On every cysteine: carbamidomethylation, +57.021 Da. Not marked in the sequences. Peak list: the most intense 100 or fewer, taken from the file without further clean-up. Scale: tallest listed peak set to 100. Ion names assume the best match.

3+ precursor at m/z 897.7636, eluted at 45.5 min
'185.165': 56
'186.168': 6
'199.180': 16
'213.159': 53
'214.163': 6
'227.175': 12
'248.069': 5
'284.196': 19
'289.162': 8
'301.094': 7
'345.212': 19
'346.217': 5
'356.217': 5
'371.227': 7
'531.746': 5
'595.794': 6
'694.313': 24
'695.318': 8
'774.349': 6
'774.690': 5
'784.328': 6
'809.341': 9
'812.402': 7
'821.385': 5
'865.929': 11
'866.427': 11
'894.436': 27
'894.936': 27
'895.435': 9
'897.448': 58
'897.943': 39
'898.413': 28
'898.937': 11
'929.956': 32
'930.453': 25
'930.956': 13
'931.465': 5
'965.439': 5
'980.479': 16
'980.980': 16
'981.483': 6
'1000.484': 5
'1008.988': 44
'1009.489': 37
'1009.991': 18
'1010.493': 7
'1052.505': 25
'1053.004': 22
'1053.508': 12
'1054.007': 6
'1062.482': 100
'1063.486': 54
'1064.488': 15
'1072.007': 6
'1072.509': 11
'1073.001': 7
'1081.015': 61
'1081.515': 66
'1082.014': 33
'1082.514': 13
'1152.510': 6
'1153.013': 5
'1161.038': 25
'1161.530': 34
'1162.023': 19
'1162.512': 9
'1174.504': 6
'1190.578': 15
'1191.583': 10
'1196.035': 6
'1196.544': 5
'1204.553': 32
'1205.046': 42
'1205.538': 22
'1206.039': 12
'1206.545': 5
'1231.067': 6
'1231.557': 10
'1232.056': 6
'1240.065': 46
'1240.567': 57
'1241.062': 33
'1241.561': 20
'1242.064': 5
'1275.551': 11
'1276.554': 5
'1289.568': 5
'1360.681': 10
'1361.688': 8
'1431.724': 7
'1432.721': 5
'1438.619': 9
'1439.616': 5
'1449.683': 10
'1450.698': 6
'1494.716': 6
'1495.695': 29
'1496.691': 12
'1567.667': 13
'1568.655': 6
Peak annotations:
289.162: y2
694.313: y5
809.341: y6
965.439: y8
1062.482: y9
531.746: y9^2+
1190.578: y10
595.794: y10^2+
1360.681: y12
1431.724: y13
865.929: y16^2+
894.436: y17^2+
929.956: y18^2+
980.479: y19^2+
1008.988: y20^2+
1052.505: y21^2+
1081.015: y22^2+
1161.038: y23^2+
1204.553: y24^2+
1240.065: y25^2+
213.159: b2
284.196: b3
371.227: b4
1000.484: y20-NH3^2+
1072.007: y22-H2O^2+
1072.509: y22-NH3^2+
1152.510: y23-NH3^2+
1231.067: y25-H2O^2+
1231.557: y25-NH3^2+
185.165: a2
248.069: internal-SC
186.168: a2 M+1
214.163: b2 M+1
695.318: y5 M+1
866.427: y16^2+ M+1
894.936: y17^2+ M+1
895.435: y17^2+ M+2
930.453: y18^2+ M+1
930.956: y18^2+ M+2
931.465: y18^2+ M+3
980.980: y19^2+ M+1
981.483: y19^2+ M+2
1009.489: y20^2+ M+1
1009.991: y20^2+ M+2
1010.493: y20^2+ M+3
1053.004: y21^2+ M+1
1053.508: y21^2+ M+2
1054.007: y21^2+ M+3
1063.486: y9 M+1
1064.488: y9 M+2
1081.515: y22^2+ M+1
1082.014: y22^2+ M+2
1082.514: y22^2+ M+3
1153.013: y23-NH3^2+ M+1
1161.530: y23^2+ M+1
1162.023: y23^2+ M+2
1191.583: y10 M+1
1205.046: y24^2+ M+1
1205.538: y24^2+ M+2
1206.039: y24^2+ M+3
1232.056: y25-NH3^2+ M+1
1240.567: y25^2+ M+1
1241.062: y25^2+ M+2
1241.561: y25^2+ M+3
1361.688: y12 M+1
1432.721: y13 M+1
Proposed peptide: LVASCGSGTAGGNQAGLKPGVDFEENR 99%
Mods: only the fixed ones | Molecular formula: C111H179N35O41S | Calculated mass: 2690.2718 Da | Matched intensity: 78% | Backbone bonds with an ion: 18 of 26 | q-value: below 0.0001 | Taxon: Nasonia vitripennis | Stretches of unproven order: L1-V2, G12-Q14, G16-L17, G20-V21, F23-E25, N26-R27

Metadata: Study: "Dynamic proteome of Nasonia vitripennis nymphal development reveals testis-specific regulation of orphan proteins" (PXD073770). Organism: Nasonia vitripennis. The digesting enzyme was trypsin. For these measurements the instrument was Q Exactive HF.